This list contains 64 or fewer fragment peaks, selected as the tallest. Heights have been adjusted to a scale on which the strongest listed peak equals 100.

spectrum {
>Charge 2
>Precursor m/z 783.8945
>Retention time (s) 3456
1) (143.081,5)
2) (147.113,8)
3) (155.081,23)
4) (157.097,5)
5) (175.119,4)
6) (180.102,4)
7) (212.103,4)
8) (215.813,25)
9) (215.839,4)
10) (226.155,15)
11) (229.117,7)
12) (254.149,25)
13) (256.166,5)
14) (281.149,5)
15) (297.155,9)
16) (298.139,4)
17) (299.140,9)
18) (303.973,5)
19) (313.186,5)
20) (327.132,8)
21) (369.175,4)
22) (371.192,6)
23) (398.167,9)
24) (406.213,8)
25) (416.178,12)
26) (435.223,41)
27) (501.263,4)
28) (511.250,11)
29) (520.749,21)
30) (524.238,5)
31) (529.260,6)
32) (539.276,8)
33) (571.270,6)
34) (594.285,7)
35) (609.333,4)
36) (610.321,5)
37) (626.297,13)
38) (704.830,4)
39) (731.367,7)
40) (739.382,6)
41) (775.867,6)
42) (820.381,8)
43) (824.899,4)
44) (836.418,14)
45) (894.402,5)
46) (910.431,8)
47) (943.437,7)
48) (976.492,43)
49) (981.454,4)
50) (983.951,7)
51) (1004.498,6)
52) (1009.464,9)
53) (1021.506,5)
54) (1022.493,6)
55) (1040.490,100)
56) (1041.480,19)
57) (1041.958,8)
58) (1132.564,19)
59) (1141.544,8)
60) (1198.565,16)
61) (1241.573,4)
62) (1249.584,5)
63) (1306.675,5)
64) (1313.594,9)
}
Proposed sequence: LAGAPEPAEPAQPGVY (85%) / another sequence or form (15%)
Bond coverage: 6 of 15
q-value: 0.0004
Taxon: Bos taurus
Observed mass: 1565.774 Da
Specificity: one end was not made by the enzyme
Residues whose order the peaks leave open: L1-A4, P5-E6, P7-E9, P10-A11, P13-G14, V15-Y16
Fragment ions: 281.149 [y2]; 435.223 [y4]; 731.367 [y7]; 313.186 [b4]; 539.276 [b6]; 836.418 [b9]; 1004.498 [b11]; 1132.564 [b12]

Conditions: Origin (species): Bos taurus. Sample details: material: hypothalamic arcuate nucleus. The digestion used trypsin. The spectra come from Q Exactive HF, and fragmentation was by HCD.